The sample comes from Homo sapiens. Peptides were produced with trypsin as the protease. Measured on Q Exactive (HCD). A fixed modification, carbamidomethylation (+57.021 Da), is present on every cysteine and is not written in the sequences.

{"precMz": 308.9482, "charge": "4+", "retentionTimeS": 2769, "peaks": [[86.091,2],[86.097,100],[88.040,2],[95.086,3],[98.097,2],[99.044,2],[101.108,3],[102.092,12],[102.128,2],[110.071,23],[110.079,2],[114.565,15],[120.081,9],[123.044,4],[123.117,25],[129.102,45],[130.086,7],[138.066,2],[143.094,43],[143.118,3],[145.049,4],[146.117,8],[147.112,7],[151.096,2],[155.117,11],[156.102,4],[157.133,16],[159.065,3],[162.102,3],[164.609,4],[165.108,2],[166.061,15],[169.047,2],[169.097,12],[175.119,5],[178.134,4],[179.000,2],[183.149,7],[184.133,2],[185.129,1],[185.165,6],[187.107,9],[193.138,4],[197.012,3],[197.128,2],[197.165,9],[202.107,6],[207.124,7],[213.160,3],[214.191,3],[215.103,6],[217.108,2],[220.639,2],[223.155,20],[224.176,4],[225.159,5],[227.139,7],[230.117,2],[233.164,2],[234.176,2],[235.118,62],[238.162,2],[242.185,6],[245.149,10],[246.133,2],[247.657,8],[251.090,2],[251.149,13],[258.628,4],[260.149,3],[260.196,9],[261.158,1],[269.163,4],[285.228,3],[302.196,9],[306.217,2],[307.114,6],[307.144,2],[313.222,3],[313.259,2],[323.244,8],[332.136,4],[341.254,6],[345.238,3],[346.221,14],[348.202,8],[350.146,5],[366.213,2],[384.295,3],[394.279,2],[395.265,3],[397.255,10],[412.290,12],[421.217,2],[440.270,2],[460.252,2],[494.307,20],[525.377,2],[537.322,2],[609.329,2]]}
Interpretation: KLVAIVDPHIK
Match confidence: firm
Formula: C58H101N15O14 | Precursor error: -1.3 ppm | Matched intensity: 39% | Organism: Homo sapiens | Precursor neutral mass: 1231.764 Da | Order not shown by the fragments: K1-L2
Fragment assignments:
- 86.097: imm(L/I)
- 129.102: y1-H2O
- 110.071: imm(H)
- 494.307: y4
- 412.290: b4
- 397.255: y3
- 260.196: y2
- 323.244: b3-H2O
- 348.202: internal PHI
- 247.657: y4++
- 147.112: y1
- 130.086: y1-NH3
- 242.185: b2
- 341.254: b3
- 350.146: internal DPH
- 225.159: b2-NH3
- 224.176: b2-H2O
- 214.191: a2
- 101.108: a1
- 384.295: a4
- 395.265: b4-NH3
- 313.259: a3
- 88.040: imm(D)
- 609.329: y5
- 394.279: b4-H2O
- 525.377: b5